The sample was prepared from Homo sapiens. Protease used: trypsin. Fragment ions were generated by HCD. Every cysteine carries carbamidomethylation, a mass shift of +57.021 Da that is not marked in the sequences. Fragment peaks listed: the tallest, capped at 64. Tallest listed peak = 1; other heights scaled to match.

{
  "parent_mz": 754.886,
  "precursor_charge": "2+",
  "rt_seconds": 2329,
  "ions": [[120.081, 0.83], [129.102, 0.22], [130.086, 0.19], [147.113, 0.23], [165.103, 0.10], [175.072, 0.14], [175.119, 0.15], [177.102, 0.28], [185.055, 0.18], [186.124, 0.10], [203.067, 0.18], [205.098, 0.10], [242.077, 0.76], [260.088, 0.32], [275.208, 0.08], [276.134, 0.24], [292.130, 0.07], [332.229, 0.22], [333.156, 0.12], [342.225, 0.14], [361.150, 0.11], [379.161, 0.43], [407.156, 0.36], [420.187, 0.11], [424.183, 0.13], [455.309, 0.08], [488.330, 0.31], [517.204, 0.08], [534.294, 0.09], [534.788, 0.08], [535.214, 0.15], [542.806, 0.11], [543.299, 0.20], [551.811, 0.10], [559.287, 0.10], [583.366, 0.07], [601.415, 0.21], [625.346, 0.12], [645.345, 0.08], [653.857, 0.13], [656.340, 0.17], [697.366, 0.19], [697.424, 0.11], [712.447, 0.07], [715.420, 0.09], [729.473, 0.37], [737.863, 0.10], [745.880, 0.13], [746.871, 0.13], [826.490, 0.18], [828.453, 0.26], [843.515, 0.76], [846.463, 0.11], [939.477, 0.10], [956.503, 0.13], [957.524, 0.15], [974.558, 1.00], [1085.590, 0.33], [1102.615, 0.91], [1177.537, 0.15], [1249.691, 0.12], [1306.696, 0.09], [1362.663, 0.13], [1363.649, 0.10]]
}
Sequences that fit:
  DSGFQMNQLRGKK	99%
PTMs: none; Elemental formula: C63H105N21O20S; Monoisotopic mass: 1507.7565 Da; Explained intensity: 84%; Organism: Homo sapiens
Fragment ions:
- y8, 974.558
- y9, 1102.615
- imm. F, 120.081
- y7, 843.515
- b3-H2O, 242.077
- a4, 379.161
- y6, 729.473
- b4, 407.156
- y9-NH3, 1085.590
- b3, 260.088
- y4, 488.330
- int GF-CO, 177.102
- int FQ, 276.134
- y1, 147.113
- y3, 332.229
- y1-H2O, 129.102
- y5, 601.415
- y9-NH3++, 543.299
- y1-NH3, 130.086
- y12++, 697.366
- b2-H2O, 185.055
- y7-NH3, 826.490
- b2, 203.067
- b10, 1177.537
- y8-NH3, 957.524
- b5, 535.214
- a2, 175.072
- int RGK, 342.225
- b12, 1362.663
- y11++, 653.857
- prec-H2O++, 745.880
- int GFQ, 333.156
- y10++, 625.346
- y10, 1249.691
- int SGFQ, 420.187
- int GF, 205.098
- int GK, 186.124
- y9++, 551.811
- y11, 1306.696
- int LRGK, 455.309
- y2, 275.208
- y11-NH3++, 645.345
- b5-H2O, 517.204
- int SGF, 292.130
- y6-NH3, 712.447